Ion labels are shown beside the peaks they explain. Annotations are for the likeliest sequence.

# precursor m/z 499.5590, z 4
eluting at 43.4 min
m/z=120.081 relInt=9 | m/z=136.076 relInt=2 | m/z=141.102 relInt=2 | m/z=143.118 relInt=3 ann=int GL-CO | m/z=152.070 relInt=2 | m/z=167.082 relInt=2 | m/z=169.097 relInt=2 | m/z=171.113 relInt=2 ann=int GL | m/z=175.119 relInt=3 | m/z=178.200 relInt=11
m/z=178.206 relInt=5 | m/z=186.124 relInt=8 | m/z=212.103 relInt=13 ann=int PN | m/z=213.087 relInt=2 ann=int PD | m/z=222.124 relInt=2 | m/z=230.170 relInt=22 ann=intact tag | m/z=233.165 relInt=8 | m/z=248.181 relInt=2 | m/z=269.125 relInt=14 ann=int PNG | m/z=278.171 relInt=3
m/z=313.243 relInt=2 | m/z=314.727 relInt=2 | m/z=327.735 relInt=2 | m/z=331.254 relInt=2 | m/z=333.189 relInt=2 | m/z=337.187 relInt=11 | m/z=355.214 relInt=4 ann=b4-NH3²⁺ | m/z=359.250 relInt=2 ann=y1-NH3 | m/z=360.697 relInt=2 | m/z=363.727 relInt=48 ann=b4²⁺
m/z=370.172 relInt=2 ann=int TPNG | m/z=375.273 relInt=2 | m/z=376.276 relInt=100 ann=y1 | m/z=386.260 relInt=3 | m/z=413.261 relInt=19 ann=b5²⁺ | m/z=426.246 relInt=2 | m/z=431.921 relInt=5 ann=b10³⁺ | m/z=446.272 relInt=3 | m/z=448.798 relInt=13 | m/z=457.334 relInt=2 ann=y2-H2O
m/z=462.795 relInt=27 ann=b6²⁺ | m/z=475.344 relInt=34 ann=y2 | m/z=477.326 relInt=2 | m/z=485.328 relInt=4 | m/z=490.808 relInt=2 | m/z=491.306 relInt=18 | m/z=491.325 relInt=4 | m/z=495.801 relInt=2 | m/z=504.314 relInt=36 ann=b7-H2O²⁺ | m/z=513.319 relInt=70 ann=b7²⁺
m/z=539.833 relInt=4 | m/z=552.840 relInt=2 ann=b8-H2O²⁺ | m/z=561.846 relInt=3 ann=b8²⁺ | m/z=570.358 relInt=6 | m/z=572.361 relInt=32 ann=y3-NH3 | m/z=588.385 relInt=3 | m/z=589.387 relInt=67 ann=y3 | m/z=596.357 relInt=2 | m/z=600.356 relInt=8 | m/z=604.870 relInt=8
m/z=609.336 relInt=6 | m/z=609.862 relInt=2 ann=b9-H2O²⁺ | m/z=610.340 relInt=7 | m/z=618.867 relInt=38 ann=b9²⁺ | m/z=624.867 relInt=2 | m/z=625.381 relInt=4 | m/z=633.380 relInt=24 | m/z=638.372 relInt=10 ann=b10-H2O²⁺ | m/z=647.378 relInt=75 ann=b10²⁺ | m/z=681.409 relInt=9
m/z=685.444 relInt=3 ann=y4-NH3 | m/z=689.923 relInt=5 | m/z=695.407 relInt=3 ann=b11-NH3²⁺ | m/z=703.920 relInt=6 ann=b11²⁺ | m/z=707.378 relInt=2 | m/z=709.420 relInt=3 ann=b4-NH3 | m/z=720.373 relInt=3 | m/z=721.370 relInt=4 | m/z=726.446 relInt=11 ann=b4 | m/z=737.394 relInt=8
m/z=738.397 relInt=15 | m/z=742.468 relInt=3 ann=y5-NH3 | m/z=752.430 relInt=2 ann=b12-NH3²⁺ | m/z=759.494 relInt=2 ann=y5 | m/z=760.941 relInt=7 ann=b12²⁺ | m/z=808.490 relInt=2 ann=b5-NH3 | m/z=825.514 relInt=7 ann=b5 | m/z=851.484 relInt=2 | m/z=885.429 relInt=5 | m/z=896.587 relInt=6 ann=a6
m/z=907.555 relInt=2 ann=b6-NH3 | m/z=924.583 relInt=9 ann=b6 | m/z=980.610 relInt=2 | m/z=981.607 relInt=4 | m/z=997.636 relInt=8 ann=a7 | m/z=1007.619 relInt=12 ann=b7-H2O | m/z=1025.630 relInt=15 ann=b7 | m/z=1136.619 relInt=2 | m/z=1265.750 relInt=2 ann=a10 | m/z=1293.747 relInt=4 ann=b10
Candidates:
  RK(+229.16)PDVVTPNGLNVK(+229.16) (confidence 0.99)
Monoisotopic mass: 1994.2042 Da; Matched intensity: 73%; Cleavages seen: 10 of 13; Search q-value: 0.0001; Protein: Glycogen [starch] synthase, liver (Gys2, Q8VCB3); Order taken from the database: R1-D4

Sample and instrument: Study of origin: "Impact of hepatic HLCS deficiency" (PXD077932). The sample derives from Mus musculus. Liver lysed in 8 M urea/TEAB, digested with LysC and trypsin, TMT 10-plex labelled, basic pH reverse-phase fractionation into 24 fractions, each run 2 h on Easy nLC 1200 with Orbitrap Fusion Lumos, HCD MS2. The sample: run type: fraction series; material: liver; genotype: Hlcs floxed; time: 24 h fasted; tmt mix: eGFP-injected control and iCre-injected Hlcs liver knockout; fraction: 6. Proteolysis was carried out with trypsin. Instrument: Orbitrap Fusion Lumos, HCD.